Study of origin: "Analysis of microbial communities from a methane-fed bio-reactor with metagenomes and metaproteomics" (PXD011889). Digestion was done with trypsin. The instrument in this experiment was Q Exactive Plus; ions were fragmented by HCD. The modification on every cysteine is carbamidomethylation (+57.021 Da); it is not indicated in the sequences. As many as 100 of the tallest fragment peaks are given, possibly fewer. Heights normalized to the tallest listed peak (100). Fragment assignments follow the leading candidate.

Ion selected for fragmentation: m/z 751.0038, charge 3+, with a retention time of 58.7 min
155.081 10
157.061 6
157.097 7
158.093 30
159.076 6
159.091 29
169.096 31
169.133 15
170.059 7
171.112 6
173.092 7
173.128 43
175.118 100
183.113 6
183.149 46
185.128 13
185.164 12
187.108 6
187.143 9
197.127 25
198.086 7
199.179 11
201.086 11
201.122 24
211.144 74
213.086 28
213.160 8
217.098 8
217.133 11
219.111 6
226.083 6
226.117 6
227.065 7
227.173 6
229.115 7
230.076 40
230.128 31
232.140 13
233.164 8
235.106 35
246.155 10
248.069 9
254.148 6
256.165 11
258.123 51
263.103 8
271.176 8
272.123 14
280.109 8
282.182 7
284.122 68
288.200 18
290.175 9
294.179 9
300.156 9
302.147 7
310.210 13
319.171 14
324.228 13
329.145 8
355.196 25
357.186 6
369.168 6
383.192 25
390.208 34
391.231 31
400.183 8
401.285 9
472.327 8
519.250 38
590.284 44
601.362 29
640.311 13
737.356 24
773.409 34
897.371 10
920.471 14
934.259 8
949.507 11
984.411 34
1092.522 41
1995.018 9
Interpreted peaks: 175.118 [y1 +R] | 232.140 [y2 +G] | 319.171 [y3 +S] | 390.208 [y4 +A] | 519.250 [y5 +E] | 590.284 [y6 +A] | 737.356 [y7 +F] | 897.371 [y8 +C] | 984.411 [y9 +S] | 263.103 [b2 +FD] | 158.093 [y1-NH3] | 302.147 [y3-NH3] | 235.106 [a2] | 272.123 [int AEA]
Match: FDGTAATVEDFLSCFAEASGR (almost certain)
Mods: only the fixed ones
Elemental formula: C97H143N25O35S
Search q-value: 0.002
Protein match: Aminopeptidase N (pepN, A0A9W6LSY8)
Position in protein: 418-438
Measured neutral mass: 2249.990 Da
Residues whose order the peaks leave open: F1-D2, G3-L12